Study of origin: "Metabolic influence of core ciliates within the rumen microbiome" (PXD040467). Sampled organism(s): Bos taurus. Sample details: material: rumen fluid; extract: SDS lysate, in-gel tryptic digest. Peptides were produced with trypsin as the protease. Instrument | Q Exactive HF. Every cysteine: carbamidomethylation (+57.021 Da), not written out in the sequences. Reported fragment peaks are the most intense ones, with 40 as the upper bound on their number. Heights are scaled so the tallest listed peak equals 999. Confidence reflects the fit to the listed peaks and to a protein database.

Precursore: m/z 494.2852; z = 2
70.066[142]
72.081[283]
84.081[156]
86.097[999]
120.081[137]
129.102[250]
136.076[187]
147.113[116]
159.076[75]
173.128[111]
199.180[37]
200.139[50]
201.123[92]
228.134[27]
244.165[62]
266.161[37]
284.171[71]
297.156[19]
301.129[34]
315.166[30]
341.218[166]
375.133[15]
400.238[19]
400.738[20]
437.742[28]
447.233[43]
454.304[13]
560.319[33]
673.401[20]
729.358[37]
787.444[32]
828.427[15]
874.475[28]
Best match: LSNLIYHK, 99%
Theoretical neutral mass: 986.5549 Da
Precursor error: +0.9 ppm
Share of listed intensity explained: 75%
Backbone bonds with an ion: 7 of 7
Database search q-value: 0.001
Protein: Gastric triacylglycerol lipase (LIPF, Q29458)
Protein positions: 357-364
Taxon: Bos taurus
Neutral mass: 986.556 Da
Order not fixed by the main ion series: none
Explained peaks: 84.081: imm. K-NH3; 86.097: imm. L/I; 129.102: y1-H2O; 136.076: imm. Y; 147.113: y1; 173.128: a2; 200.139: NL-CO internal; 201.123: b2; 228.134: NL internal; 266.161: y2-H2O; 284.171: y2; 297.156: b3-H2O; 301.129: YH internal; 315.166: b3; 341.218: NLI internal; 437.742: y7^2; 447.233: y3; 560.319: y4; 673.401: y5; 787.444: y6; 874.475: y7